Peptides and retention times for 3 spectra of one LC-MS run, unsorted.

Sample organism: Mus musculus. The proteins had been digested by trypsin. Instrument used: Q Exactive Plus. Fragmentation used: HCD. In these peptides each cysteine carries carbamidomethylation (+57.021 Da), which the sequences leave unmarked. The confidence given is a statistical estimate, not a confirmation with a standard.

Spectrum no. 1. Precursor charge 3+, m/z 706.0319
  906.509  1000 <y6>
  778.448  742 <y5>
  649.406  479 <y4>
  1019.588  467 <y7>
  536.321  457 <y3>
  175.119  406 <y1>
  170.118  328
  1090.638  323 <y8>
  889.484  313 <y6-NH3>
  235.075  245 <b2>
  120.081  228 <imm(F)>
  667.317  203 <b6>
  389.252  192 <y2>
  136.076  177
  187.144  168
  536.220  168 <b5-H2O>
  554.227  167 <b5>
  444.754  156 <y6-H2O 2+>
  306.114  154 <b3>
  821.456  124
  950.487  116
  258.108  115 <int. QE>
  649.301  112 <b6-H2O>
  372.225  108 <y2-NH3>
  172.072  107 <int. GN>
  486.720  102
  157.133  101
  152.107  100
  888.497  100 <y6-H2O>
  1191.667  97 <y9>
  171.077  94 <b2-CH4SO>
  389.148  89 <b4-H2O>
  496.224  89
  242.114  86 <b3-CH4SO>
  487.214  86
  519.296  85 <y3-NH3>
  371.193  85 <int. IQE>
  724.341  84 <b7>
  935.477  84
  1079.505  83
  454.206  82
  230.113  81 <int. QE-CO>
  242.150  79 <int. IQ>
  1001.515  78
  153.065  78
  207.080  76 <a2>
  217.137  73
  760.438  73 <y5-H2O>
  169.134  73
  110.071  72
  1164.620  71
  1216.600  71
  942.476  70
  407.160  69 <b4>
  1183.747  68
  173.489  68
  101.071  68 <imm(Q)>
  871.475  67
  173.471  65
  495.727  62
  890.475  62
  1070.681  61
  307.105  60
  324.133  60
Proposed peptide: M(+15.99)SATFIGNSTAIQELFK(+86.04)R, fairly high, 90%
RT: 45.3 min

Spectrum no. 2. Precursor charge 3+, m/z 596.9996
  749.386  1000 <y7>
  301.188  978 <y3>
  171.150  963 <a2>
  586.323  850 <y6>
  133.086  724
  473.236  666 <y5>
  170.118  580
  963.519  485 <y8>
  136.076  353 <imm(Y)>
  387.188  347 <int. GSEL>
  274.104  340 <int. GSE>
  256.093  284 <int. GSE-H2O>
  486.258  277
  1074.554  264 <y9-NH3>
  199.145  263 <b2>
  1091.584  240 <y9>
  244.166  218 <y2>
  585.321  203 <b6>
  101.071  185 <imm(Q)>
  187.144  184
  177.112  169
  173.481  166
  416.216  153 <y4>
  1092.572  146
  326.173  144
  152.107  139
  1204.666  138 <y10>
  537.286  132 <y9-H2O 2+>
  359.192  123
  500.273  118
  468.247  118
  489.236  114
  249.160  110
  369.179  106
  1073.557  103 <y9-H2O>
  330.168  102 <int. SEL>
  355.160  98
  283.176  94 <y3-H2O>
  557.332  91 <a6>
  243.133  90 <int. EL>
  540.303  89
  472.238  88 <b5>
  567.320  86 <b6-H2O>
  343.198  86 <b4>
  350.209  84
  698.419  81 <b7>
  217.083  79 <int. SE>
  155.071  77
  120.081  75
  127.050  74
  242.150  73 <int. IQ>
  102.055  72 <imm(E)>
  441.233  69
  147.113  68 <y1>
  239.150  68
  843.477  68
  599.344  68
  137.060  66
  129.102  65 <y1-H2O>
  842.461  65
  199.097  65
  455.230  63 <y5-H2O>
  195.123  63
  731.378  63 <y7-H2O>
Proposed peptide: VVGSELIQK(+86.04)YLGDGPK, fairly high, 90%
RT: 43.0 min

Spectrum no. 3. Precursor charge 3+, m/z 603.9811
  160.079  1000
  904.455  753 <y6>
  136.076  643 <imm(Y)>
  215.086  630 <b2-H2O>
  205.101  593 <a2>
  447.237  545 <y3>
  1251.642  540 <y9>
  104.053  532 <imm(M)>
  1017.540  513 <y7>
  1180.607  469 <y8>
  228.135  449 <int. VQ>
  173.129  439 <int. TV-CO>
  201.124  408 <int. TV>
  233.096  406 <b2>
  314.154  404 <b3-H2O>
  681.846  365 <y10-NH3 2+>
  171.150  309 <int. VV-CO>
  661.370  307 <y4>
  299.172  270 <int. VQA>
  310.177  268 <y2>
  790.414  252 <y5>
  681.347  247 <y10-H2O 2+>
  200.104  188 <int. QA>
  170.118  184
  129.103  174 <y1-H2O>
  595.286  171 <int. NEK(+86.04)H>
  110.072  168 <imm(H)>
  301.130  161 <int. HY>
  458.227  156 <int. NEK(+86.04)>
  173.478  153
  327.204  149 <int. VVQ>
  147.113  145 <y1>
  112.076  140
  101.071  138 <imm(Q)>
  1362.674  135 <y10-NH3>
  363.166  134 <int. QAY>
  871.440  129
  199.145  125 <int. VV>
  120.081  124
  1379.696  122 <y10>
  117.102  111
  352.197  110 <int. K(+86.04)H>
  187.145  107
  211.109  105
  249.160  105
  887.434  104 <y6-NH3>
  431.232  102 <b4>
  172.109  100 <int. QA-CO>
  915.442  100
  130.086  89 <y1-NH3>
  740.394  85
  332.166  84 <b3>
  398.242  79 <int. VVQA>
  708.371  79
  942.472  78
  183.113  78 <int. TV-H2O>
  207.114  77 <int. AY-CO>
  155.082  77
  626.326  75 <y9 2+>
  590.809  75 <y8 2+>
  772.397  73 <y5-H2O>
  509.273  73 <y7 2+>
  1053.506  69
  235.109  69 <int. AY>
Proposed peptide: MTVVQAYINEK(+86.04)HYK, fairly high, 90%
RT: 28.9 min